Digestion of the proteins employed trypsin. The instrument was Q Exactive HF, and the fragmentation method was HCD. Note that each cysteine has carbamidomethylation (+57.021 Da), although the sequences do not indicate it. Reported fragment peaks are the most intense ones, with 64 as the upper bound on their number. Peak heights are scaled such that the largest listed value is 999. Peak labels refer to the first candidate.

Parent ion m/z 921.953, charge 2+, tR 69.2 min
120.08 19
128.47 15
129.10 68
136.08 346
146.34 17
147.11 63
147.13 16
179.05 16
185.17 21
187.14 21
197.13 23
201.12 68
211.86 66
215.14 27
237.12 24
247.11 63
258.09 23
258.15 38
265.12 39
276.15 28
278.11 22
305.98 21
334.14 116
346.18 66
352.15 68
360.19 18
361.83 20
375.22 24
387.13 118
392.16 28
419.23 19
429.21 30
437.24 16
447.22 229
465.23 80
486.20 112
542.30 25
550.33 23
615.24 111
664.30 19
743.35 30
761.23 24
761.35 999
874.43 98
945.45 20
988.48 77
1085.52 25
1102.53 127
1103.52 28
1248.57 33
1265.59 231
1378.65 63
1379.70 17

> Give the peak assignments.
  761.35 y(6)
  136.08 Imm-Y
  1265.59 y(10)
  447.22 b(4)-H2O
  1102.53 y(9)
  387.13 internal PCE
  334.14 internal SYT-H2O
  486.20 internal PCEV
  615.24 internal PCEVE
  874.43 y(7)
  465.23 b(4)
  988.48 y(8)
  352.15 internal SYT
  201.12 b(2)
  129.10 y(1)-H2O
  346.18 b(3)-H2O
  247.11 internal YT-H2O
  1378.65 y(11)
  147.11 y(1)
  265.12 internal YT
  258.15 y(2)-H2O
  1248.57 y(10)-NH3
  743.35 y(6)-H2O
  392.16 internal YNN
  276.15 y(2)
  215.14 internal TI
  375.22 y(3)
  237.12 internal YT-CO
  258.09 internal PC
  197.13 internal TI-H2O
  278.11 internal YN
  187.14 internal TI-CO
  664.30 y(5)
  437.24 a(4)

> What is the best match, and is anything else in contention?
LSYTIYNNIPCEVEK (prob. 99%)

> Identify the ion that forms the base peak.
The annotation at m/z 761.35 is y(6), which stands for the last 6 residues (PCEVEK), charge 1+.

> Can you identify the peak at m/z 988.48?
The peak at m/z 988.48 comes from y(8), that is, the last 8 residues (NIPCEVEK), charge 1+.

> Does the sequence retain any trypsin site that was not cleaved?
None.

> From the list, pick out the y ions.
y1, y2, y3, y5, y6, y7, y8, y9, y10 and y11.